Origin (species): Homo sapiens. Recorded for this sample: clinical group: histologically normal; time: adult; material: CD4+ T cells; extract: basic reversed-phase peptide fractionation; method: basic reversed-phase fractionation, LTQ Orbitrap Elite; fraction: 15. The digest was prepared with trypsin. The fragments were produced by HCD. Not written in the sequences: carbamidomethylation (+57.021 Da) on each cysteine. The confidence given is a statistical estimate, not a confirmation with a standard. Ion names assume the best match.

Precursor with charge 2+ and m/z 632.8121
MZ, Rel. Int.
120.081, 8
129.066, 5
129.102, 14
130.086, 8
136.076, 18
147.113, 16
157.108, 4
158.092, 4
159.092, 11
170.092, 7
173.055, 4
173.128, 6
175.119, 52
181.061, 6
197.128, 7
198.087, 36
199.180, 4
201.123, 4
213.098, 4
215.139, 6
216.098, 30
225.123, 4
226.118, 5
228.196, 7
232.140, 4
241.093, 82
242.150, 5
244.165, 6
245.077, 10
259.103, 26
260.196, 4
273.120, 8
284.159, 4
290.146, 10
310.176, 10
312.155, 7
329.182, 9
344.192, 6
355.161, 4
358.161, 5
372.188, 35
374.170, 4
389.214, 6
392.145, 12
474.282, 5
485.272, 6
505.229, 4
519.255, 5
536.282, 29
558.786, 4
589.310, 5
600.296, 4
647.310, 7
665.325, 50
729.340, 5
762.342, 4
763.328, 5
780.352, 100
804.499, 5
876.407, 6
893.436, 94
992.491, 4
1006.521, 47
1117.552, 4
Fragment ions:
175.12,y1
290.15,y2
389.21,y3
536.28,y4
665.33,y5
780.35,y6
893.44,y7
1006.52,y8
259.10,b2
372.19,b3
485.27,b4
600.30,b5
729.34,b6
876.41,b7
157.11,y1-18
158.09,y1-17
273.12,y2-17
519.26,y4-17
647.31,y5-18
762.34,y6-18
763.33,y6-17
1117.55,y9-17
558.79,y9-18^2
241.09,b2-18
355.16,b3-17
344.19,a3
242.15,internal QL
245.08,internal DE
358.16,internal IDE
392.15,internal DEF
505.23,internal IDEF
120.08,imm F
Suggested sequence: [+43.0058]-SQLIDEFVDR
Confidence: confident
Competing matches: none in contention
Molecular formula: C54H85N15O20
Calculated monoisotopic mass: 1263.6095 Da
Error: +0.1 ppm
Explained intensity: 71%
Bonds covered: 8 of 9
Species: Homo sapiens
Observed mass: 1263.610 Da
Residues the ladder does not order: S1-Q2